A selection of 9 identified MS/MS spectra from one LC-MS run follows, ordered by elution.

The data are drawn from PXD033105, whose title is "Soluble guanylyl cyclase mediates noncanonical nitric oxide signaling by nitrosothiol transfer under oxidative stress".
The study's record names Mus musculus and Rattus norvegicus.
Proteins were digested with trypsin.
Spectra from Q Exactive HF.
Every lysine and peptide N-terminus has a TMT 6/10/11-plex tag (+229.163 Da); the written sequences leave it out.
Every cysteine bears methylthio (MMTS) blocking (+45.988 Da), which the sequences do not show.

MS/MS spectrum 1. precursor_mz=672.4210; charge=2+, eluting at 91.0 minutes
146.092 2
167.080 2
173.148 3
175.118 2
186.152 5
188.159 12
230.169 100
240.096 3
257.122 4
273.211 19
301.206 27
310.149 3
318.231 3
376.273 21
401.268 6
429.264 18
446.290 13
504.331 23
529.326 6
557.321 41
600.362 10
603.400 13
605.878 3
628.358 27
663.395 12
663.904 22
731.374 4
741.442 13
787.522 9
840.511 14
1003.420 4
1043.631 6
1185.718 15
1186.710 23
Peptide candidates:
#1 AQQALVQK | 99%
Mods: only the fixed ones
Measured neutral mass: 1342.827 Da
Labelled peaks:
  376.273 y1
  504.331 y2
  603.400 y3
  787.522 y5
  1043.631 y7
  301.206 b1
  429.264 b2
  557.321 b3
  628.358 b4
  741.442 b5
  840.511 b6
  273.211 a1
  401.268 a2
  529.326 a3
  600.362 a4
  663.904 p-17^2
  257.122 internal QQ
  230.169 intact tag

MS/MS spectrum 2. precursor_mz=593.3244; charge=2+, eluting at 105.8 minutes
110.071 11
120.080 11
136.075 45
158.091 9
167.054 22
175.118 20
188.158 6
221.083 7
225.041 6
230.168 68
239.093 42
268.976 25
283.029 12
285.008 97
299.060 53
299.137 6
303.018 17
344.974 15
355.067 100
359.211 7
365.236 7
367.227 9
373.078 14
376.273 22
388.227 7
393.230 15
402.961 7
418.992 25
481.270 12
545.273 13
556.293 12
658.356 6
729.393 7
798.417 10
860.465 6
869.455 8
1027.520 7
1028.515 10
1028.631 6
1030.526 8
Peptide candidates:
#1 YYIEAAAR | 99%
Mods: only the fixed ones
Measured neutral mass: 1184.634 Da
Labelled peaks:
  175.118 y1
  388.227 y4
  393.230 b1
  556.293 b2
  798.417 b4
  869.455 b5
  158.091 y1-17
  365.236 a1
  136.075 imm Y
  230.168 intact tag

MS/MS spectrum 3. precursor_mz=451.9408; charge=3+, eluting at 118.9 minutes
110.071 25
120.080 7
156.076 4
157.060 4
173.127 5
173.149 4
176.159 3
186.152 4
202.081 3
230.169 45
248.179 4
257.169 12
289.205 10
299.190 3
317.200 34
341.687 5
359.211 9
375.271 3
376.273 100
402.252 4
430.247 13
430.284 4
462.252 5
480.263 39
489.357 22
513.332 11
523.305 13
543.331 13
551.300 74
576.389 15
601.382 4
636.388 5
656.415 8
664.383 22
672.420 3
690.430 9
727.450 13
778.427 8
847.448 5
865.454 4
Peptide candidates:
#1 SYAINSIK | 99%
Mods: only the fixed ones
Measured neutral mass: 1352.801 Da
Labelled peaks:
  376.273 y1
  489.357 y2
  576.389 y3
  690.430 y4
  317.200 b1
  480.263 b2
  551.300 b3
  664.383 b4
  778.427 b5
  865.454 b6
  672.420 y4-18
  462.252 b2-18
  847.448 b6-18
  289.205 a1
  523.305 a3
  636.388 a4
  202.081 internal NS
  230.169 intact tag

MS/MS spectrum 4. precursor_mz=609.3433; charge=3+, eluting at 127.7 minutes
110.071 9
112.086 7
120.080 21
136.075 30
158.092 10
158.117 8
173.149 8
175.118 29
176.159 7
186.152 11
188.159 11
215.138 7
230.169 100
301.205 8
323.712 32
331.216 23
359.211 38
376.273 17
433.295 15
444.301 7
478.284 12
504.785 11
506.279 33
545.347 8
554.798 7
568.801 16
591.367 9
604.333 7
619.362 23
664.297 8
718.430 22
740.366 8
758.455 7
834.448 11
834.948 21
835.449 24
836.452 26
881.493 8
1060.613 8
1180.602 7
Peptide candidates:
#1 EFLVYSPDNKR | 99%
Mods: only the fixed ones
Measured neutral mass: 1825.008 Da
Labelled peaks:
  175.118 y1
  323.712 y3^2
  554.798 y7^2
  604.333 y8^2
  359.211 b1
  506.279 b2
  619.362 b3
  718.430 b4
  881.493 b5
  1180.602 b8
  158.092 y1-17
  331.216 a1
  478.284 a2
  591.367 a3
  112.086 imm R-17
  120.080 imm F
  136.075 imm Y
  230.169 intact tag

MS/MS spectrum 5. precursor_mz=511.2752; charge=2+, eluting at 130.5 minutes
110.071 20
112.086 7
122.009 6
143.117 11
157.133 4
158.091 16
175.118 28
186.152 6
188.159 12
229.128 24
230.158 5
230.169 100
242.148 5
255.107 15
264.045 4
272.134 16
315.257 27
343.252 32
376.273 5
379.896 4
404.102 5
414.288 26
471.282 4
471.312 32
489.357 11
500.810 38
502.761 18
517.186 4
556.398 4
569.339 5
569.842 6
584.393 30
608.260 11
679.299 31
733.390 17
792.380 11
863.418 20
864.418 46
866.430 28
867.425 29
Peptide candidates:
#1 IAGLCNR | 99%
Mods: only the fixed ones
Measured neutral mass: 1020.536 Da
Labelled peaks:
  175.118 y1
  608.260 y5
  679.299 y6
  343.252 b1
  414.288 b2
  471.312 b3
  584.393 b4
  733.390 b5
  158.091 y1-17
  272.134 y2-17
  315.257 a1
  556.398 a4
  502.761 p-17^2
  242.148 internal AGL
  112.086 imm R-17
  230.169 intact tag

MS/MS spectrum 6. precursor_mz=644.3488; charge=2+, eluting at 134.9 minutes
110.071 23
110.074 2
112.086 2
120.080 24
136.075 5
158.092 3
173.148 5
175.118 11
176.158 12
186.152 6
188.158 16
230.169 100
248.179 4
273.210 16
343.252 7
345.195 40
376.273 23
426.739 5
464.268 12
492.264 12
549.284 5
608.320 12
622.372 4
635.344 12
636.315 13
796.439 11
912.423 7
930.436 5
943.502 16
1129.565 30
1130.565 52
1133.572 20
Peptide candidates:
#1 DFGSFEK | 99%
Mods: only the fixed ones
Measured neutral mass: 1286.683 Da
Labelled peaks:
  376.273 y1
  796.439 y5
  943.502 y6
  345.195 b1
  492.264 b2
  549.284 b3
  636.315 b4
  912.423 b6
  464.268 a2
  608.320 a4
  635.344 p-18^2
  120.080 imm F
  230.169 intact tag

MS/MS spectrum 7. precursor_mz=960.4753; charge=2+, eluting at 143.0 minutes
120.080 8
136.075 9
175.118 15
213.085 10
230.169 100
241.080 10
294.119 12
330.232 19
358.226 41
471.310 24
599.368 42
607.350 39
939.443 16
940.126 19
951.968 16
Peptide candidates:
#1 QLQPDEEEDYLGVR | 90%
Mods: only the fixed ones
Measured neutral mass: 1918.936 Da
Labelled peaks:
  175.118 y1
  607.350 y5
  358.226 b1
  471.310 b2
  599.368 b3
  330.232 a1
  951.968 p-17^2
  213.085 internal PD
  136.075 imm Y
  230.169 intact tag

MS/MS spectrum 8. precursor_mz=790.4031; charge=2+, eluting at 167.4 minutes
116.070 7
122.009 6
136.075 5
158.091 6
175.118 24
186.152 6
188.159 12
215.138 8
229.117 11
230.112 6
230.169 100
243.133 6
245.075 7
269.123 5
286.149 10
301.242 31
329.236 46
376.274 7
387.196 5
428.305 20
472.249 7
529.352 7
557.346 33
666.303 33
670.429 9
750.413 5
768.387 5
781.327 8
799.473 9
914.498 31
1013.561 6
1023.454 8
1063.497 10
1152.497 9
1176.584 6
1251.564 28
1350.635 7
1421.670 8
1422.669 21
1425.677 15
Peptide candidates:
#1 VVELEDCITQR | 99%
Mods: only the fixed ones
Organism: Rattus norvegicus
Measured neutral mass: 1578.792 Da
Labelled peaks:
  175.118 y1
  666.303 y5
  781.327 y6
  1023.454 y8
  1152.497 y9
  1251.564 y10
  329.236 b1
  428.305 b2
  557.346 b3
  670.429 b4
  799.473 b5
  914.498 b6
  1063.497 b7
  1176.584 b8
  158.091 y1-17
  286.149 y2-17
  387.196 y3-17
  301.242 a1
  529.352 a3
  215.138 internal IT
  229.117 internal VE
  230.112 internal TQ
  243.133 internal EL
  245.075 internal ED
  230.169 intact tag

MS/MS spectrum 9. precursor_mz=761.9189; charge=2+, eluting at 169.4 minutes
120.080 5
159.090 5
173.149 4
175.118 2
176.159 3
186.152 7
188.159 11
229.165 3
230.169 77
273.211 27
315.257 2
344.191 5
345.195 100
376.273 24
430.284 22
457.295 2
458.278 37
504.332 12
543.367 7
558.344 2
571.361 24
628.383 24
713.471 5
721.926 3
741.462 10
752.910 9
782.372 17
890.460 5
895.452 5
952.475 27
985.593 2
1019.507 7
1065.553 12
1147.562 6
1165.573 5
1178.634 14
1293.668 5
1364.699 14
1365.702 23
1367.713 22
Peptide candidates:
#1 DLLGLCEQK | 99%
Mods: only the fixed ones
Measured neutral mass: 1521.823 Da
Labelled peaks:
  376.273 y1
  504.332 y2
  782.372 y4
  895.452 y5
  952.475 y6
  1065.553 y7
  1178.634 y8
  345.195 b1
  458.278 b2
  571.361 b3
  628.383 b4
  741.462 b5
  890.460 b6
  1019.507 b7
  1147.562 b8
  430.284 a2
  543.367 a3
  713.471 a5
  752.910 p-18^2
  230.169 intact tag